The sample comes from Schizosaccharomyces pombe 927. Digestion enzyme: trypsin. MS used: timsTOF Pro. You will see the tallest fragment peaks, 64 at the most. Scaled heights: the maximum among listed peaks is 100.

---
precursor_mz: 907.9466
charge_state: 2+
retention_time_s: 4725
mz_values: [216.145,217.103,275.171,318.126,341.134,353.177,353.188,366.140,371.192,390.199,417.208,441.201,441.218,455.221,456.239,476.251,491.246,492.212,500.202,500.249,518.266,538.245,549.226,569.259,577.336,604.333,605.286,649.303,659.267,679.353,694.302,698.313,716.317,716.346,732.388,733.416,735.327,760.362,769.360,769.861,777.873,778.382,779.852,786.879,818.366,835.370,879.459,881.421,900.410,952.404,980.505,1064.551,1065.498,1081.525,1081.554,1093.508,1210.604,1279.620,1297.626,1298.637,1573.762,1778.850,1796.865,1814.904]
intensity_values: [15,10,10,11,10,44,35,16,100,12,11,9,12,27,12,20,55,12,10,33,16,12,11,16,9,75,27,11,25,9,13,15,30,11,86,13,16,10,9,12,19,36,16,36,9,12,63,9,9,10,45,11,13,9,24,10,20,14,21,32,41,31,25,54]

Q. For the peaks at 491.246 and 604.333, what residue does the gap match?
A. The separation is 113.087, consistent with leucine or isoleucine (L/I) at residue mass 113.084.

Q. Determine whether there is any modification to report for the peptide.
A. No.

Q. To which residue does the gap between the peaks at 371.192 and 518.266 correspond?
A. Taking the difference yields 147.074, in agreement with phenylalanine (F), residue mass 147.068.

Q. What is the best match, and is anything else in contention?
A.
  ELQFSETTFQLTDGAK (prob. 99%)

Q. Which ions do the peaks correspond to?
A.
371.19 b(3)
732.39 y(7)
604.33 y(6)
879.46 y(8)
491.25 y(5)
980.51 y(9)
786.88 y(14)++
500.25 b(4)-H2O
1298.64 y(12) isotope
605.29 b(5)
1081.55 y(10)
1297.63 y(12)
476.25 int(LQFS)
1210.60 y(11)
777.87 y(14)-H2O++
518.27 b(4)
1279.62 y(12)-H2O
390.20 y(4)
492.21 int(QFSE)
275.17 y(3)

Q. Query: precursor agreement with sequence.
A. The error is +2.9 ppm, given a calculated m/z of 907.9440.